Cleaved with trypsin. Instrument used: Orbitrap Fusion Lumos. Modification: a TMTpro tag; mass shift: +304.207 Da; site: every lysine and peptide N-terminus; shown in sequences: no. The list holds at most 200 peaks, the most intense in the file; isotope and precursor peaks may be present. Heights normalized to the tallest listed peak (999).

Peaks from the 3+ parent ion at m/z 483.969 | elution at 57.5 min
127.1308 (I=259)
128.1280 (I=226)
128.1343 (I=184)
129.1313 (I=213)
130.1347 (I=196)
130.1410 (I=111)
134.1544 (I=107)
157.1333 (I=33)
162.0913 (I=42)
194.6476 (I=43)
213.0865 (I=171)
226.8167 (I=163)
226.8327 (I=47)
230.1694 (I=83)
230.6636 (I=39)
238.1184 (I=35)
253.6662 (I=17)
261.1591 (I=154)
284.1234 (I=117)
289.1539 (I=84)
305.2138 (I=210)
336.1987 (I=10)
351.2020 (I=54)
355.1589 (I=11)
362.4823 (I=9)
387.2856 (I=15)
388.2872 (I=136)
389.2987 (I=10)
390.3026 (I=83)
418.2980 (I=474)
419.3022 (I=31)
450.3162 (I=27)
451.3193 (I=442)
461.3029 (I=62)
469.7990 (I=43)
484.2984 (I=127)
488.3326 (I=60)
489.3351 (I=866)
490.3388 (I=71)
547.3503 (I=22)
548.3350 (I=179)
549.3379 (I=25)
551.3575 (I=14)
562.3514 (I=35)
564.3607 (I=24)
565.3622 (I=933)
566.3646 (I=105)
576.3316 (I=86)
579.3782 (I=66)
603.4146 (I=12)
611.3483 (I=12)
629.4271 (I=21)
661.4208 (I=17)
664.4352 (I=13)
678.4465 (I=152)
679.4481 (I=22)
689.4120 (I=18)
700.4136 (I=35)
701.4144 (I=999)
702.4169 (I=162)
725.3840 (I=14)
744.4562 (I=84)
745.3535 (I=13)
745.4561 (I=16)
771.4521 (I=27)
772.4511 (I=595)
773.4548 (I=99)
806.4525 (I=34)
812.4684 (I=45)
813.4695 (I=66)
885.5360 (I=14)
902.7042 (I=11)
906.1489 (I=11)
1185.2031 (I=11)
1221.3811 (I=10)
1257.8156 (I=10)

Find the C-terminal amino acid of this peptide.
Lysine, written K.

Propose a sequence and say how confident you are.
IAPDAINK [99%]

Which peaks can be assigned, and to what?
451.3193 y1 +K | 565.3622 y2 +N | 678.4465 y3 +I | 418.2980 b1 +I | 489.3351 b2 +A | 701.4144 b4 +PD | 772.4511 b5 +A | 885.5360 b6 +I | 547.3503 y2-18 | 548.3350 y2-17 | 661.4208 y3-17 | 390.3026 a1 | 744.4562 a5 | 213.0865 internal PD | 284.1234 internal APD | 355.1589 internal APDA | 305.2138 intact tag | 127.1308 reporter ion | 128.1280 reporter ion | 128.1343 reporter ion | 129.1313 reporter ion | 130.1347 reporter ion | 130.1410 reporter ion | 134.1544 reporter ion | 419.3022 b1 isotope | 490.3388 b2 isotope | 549.3379 y2-17 isotope | 566.3646 y2 isotope | 679.4481 y3 isotope | 702.4169 b4 isotope | 745.4561 a5 isotope | 773.4548 b5 isotope

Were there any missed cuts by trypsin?
No missed cleavages.